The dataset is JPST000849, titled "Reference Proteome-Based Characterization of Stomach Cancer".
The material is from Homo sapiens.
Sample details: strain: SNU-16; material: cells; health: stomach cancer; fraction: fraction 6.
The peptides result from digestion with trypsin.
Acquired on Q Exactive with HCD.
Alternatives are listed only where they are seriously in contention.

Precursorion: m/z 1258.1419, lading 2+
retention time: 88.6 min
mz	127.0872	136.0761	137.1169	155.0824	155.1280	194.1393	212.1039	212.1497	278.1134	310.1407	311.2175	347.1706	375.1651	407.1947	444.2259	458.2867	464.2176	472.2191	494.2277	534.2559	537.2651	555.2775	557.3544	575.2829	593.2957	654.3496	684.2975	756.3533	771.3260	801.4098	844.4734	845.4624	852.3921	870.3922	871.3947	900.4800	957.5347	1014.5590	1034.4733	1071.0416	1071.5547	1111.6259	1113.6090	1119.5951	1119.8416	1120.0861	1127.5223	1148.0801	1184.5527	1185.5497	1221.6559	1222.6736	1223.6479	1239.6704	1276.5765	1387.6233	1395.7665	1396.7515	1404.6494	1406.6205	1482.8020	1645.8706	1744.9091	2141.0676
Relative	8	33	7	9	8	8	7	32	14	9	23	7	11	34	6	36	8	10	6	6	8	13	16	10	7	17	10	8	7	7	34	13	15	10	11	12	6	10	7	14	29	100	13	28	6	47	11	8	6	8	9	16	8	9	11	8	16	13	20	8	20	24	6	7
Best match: YGGPPPDSVYSGVQPGIGTEVFVGK[Label:13C(6)15N(2)]
ID confidence: 99%
Could also be: nothing close
Molecular formula: C109[13C]6H171N25[15N]2O36
Precursor error: +6.8 ppm
Explained intensity: 74%
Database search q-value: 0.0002
Source protein: Heterogeneous nuclear ribonucleoprotein R (HNRNPR, O43390)
Position in protein: 147-171
Organism: Homo sapiens
Measured neutral mass: 2514.269 Da
Order not fixed by the main ion series: Y1-G2, P6-D7, G12-V13, G18-E20
Annotated peaks: y1 at 155.1280; y2 at 212.1497; y3 at 311.2175; y4 at 458.2867; y5 at 557.3544; y8 at 844.4734; y9 at 957.5347; y10 at 1014.5590; y11 at 1111.6259; y12 at 1239.6704; y14 at 1395.7665; y15 at 1482.8020; y16 at 1645.8706; y17 at 1744.9091; y21 at 2141.0676; y21++ at 1071.0416; y22++ at 1119.5951; y23++ at 1148.0801; b3 at 278.1134; b4 at 375.1651; b5 at 472.2191; b7 at 684.2975; b8 at 771.3260; b9 at 870.3922; b13 at 1276.5765; b14 at 1404.6494; y1-H2O at 137.1169; y2-H2O at 194.1393; y12-H2O at 1221.6559; y12-NH3 at 1222.6736; b9-H2O at 852.3921; b14-NH3 at 1387.6233; a4 at 347.1706; a5 at 444.2259; internal-GP-CO at 127.0872; internal-GP at 155.0824; internal-GGP at 212.1039; internal-PPD at 310.1407; internal-PPPD at 407.1947; internal-PPPDS at 494.2277; internal-PGIGTE at 555.2775; internal-PPPDSV at 593.2957; imm Y at 136.0761; b9 isotope at 871.3947